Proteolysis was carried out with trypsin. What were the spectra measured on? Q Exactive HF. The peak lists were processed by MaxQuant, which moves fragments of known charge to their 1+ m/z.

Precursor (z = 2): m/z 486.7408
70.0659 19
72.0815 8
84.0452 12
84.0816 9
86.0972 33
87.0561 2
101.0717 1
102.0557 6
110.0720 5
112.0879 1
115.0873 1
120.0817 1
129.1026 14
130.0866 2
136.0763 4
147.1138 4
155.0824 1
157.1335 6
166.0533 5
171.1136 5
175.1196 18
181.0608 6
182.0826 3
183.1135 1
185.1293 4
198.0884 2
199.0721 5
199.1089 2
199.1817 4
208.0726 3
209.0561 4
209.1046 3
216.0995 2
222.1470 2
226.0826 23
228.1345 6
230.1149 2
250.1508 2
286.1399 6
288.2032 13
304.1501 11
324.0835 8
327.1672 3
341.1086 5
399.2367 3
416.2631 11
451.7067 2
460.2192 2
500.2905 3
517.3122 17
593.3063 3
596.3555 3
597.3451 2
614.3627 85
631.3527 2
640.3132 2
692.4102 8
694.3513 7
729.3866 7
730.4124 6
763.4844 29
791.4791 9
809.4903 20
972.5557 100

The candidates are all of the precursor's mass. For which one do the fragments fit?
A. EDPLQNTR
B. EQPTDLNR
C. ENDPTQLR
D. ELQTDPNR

C: ENDPTQLR.

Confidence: 0.99
Matched peaks: 175.1196 = y1; 288.2032 = y2; 416.2631 = y3; 517.3122 = y4; 614.3627 = y5; 729.3866 = y6; 399.2367 = y3-17; 250.1508 = y4-18^2; 596.3555 = y5-18; 226.0826 = b2-18; 341.1086 = b3-18; 102.0557 = a1; 216.0995 = a2; 171.1136 = int(PT-28); 199.1089 = int(PT); 230.1149 = int(TQ); 327.1672 = int(PTQ); 70.0659 = P immonium; 84.0452 = E-18 immonium; 86.0972 = L/I immonium; 87.0561 = N immonium; 101.0717 = Q immonium; 112.0879 = R-17 immonium